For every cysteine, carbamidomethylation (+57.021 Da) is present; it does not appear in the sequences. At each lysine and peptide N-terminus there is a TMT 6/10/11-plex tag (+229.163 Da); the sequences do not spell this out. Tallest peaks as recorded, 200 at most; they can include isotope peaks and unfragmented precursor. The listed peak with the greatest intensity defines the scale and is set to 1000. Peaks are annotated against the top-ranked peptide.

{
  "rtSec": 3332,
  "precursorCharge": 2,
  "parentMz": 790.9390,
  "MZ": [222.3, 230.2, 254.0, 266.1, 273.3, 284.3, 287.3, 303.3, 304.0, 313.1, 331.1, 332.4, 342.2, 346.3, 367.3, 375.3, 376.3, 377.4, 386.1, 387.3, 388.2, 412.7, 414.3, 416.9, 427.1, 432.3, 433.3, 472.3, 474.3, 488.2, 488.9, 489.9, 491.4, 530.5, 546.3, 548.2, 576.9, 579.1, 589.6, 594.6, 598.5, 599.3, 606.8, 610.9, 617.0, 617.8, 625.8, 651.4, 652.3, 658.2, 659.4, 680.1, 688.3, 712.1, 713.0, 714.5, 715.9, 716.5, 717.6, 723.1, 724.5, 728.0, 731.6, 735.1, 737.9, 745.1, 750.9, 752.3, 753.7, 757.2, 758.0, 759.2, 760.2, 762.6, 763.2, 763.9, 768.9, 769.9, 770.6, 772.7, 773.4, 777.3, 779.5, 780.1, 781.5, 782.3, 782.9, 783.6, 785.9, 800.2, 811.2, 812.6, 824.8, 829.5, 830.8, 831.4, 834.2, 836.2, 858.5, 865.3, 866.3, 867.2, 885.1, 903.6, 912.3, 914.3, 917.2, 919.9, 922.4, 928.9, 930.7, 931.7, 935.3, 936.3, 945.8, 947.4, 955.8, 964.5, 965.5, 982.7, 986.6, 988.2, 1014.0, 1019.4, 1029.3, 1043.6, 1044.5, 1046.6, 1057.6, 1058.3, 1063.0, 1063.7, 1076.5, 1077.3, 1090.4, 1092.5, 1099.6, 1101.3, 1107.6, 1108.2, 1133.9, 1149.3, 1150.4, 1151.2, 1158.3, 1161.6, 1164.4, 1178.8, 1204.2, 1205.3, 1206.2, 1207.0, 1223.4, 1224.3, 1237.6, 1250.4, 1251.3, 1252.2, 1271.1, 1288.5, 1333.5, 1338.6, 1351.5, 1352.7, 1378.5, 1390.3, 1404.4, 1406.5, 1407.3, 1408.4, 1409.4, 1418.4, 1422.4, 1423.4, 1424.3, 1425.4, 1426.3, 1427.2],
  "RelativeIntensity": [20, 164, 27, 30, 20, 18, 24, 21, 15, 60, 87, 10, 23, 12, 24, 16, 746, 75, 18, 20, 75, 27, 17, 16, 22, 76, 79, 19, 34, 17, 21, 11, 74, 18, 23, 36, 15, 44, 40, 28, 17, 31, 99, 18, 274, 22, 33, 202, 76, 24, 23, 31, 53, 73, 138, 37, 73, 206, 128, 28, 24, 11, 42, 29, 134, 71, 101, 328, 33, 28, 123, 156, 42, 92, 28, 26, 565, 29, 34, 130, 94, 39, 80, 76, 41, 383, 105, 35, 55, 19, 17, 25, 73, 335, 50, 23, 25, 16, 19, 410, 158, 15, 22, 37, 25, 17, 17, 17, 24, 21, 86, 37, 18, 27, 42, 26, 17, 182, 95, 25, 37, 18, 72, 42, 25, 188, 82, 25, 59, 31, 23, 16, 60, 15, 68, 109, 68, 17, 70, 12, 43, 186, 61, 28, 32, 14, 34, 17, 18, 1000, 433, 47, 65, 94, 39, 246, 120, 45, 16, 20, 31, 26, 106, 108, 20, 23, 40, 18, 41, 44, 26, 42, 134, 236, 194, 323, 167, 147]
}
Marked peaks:
y1: 376.3
y3: 651.4
y4: 752.3
y5: 865.3
y6: 964.5
y7: 1092.5
y9: 1250.4
b1: 331.1
b2: 432.3
b5: 716.5
b6: 829.5
b7: 930.7
b8: 1090.4
b9: 1205.3
y6-NH3: 947.4
b4-H2O: 599.3
b4 or y9-H2O^2: 617.0
prec-H2O^2: 782.3
y1+i: 377.4
y3+i: 652.3
y5+i: 866.3
b7+i: 931.7
y6+i: 965.5
b9+i: 1206.2
y9+i: 1251.3
Sequence: TTGQVLTCDK, 99%
Mods: only the fixed ones
Share of listed intensity explained: 42%
Backbone bonds with an ion: 9 of 9
Source protein: Tumor necrosis factor receptor superfamily member 21 (Tnfrsf21, Q9EPU5)
Taxon: Mus musculus
Precursor neutral mass: 1579.863 Da

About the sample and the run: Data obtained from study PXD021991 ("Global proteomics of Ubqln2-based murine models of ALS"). The study covers Homo sapiens and Mus musculus. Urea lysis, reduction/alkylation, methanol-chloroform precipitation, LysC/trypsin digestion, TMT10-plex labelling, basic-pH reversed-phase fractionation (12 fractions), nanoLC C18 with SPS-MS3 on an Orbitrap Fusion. The sample was digested using trypsin. The technique used to fragment the peptides was CID. Expect fragment mass errors of up to 0.5 m/z.